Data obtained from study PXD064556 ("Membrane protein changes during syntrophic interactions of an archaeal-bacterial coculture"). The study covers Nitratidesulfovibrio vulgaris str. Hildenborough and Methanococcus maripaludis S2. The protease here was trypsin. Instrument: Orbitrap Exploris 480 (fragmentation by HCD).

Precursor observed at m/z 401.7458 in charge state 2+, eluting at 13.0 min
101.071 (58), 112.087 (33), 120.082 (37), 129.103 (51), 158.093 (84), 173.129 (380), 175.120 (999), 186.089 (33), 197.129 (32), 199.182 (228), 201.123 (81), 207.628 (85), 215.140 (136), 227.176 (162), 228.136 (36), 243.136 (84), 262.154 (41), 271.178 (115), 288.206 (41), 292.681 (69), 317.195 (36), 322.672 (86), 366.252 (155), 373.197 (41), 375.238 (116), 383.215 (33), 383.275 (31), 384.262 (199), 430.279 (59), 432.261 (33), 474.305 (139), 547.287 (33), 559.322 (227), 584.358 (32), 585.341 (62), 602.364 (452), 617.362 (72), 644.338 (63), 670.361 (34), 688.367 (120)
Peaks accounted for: 101.071 is Imm-Q, 112.087 is Imm-R-NH3, 158.093 is y1-NH3, 173.129 is a2, 175.120 is y1, 201.123 is b2, 228.136 is internal-VQ, 262.154 is y2, 292.681 is y5-H2O++, 375.238 is y3, 474.305 is y4, 584.358 is y5-H2O, 585.341 is y5-NH3, 602.364 is y5
Sequences that fit:
- TVQVLSR (prob. 0.99)
Mods: none; Elemental formula: C34H63N11O11; Calculated monoisotopic mass: 801.4709 Da; Explained intensity: 54%; Bonds covered: 5 of 6; Precursor neutral mass: 801.477 Da; Order taken from the database: T1-V2